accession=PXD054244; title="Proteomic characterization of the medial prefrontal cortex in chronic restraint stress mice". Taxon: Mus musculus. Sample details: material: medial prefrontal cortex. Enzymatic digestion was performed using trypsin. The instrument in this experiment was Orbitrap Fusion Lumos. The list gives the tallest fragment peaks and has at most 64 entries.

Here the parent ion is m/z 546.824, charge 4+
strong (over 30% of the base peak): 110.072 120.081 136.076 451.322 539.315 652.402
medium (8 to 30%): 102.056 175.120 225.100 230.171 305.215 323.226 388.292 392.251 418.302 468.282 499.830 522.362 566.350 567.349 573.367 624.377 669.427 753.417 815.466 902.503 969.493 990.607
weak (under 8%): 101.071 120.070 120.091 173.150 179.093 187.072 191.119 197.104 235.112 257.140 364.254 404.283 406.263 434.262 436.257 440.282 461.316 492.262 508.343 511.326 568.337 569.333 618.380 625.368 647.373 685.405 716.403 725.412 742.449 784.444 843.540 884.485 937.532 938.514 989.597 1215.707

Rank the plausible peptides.
(+304.21)-SFLYSHFK(+304.21)DK(+304.21)
Estimated confidence: 0.99

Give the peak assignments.
451.322,y1
566.350,y2
499.830,y3++
573.367,y4++
685.405,y6++
392.251,b1
539.315,b2
652.402,b3
815.466,b4
902.503,b5
884.485,b5-H2O
364.254,a1
511.326,a2
197.104,int(SH-CO)
225.100,int(SH)
110.072,Imm-H
120.081,Imm-F
136.076,Imm-Y
305.215,intact tag

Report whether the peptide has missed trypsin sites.
The peptide has 1, after K8.

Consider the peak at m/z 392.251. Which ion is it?
The peak at m/z 392.251 comes from b1, that is, the first residue (S), charge 1+.

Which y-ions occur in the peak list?
y1, y2, y3, y4 and y6.